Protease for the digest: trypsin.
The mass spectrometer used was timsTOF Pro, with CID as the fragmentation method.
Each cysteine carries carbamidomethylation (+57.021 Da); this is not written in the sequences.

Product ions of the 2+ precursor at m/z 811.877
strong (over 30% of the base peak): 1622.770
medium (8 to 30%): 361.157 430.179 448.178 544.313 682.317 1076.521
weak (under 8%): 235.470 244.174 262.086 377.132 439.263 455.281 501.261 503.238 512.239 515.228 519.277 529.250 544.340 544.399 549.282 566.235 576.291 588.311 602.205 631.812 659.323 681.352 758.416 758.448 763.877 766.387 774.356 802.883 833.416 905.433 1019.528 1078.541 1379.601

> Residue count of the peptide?
It contains 15 residues.

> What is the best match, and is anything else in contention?
- TCVSVGCTVDGKDPK, 99%

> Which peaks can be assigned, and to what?
1622.77 -> precursor, 1076.52 -> y10, 430.18 -> b4-H2O, 361.16 -> b3, 544.31 -> y5, 448.18 -> b4, 802.88 -> precursor-H2O²⁺, 631.81 -> y12²⁺, 758.42 -> y7, 529.25 -> b5-H2O, 1379.60 -> b13, 262.09 -> b2, 659.32 -> y6, 681.35 -> y13²⁺